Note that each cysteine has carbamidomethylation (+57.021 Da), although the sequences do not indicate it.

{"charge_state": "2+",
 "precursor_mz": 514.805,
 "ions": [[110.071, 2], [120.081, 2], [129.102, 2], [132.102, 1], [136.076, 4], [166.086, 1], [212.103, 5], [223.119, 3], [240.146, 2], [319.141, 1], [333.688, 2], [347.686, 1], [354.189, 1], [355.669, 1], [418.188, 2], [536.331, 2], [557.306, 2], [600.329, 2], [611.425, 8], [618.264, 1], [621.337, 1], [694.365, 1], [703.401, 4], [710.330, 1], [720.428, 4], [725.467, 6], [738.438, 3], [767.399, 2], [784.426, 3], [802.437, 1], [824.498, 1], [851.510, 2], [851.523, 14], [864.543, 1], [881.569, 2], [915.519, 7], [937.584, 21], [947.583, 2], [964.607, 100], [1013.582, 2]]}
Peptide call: M[Oxidation]RNPIRIL, probability 90%
Modifications: oxidation on M1 | Formula: C44H81N15O11S | Intensity explained: 15% | Bonds covered: 5 of 7 | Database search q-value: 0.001 | Protein: Eukaryotic initiation factor 4A (inf-1, P27639) | Protein's organism: Caenorhabditis elegans | Measured neutral mass: 1027.595 Da | Residues whose order the peaks leave open: P4-R6
Peaks accounted for:
| m/z | ion |
|---|---|
| 132.102 | y1 |
| 240.146 | b2-64 |
| 354.189 | b3-64 |
| 418.188 | b3 |
| 611.425 | y5 |
| 720.428 | b6-64 |
| 725.467 | y6 |
| 767.399 | b6-17 |
| 784.426 | b6 |
| 864.543 | y7-17 |
| 881.569 | y7 |

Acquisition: The sample was prepared from Caenorhabditis elegans. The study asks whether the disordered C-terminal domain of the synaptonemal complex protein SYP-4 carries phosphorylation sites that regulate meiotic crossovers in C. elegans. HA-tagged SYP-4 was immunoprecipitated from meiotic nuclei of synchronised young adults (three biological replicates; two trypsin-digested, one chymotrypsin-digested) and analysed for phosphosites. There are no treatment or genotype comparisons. Conditions of this sample: strain: syp-4::ha(ie29); gfp::cosa-1(meIs8); genotype: HA-tagged SYP-4, GFP-tagged COSA-1; material: meiotic nuclei from germline; time: young adult (48 hours after L1); medium: peptone-enriched nematode growth medium with E. coli OP50; treatment: bait: anti-HA antibody (SYP-4::HA); extract: anti-HA immunoprecipitation, in-gel digestion. The protease here was chymotrypsin.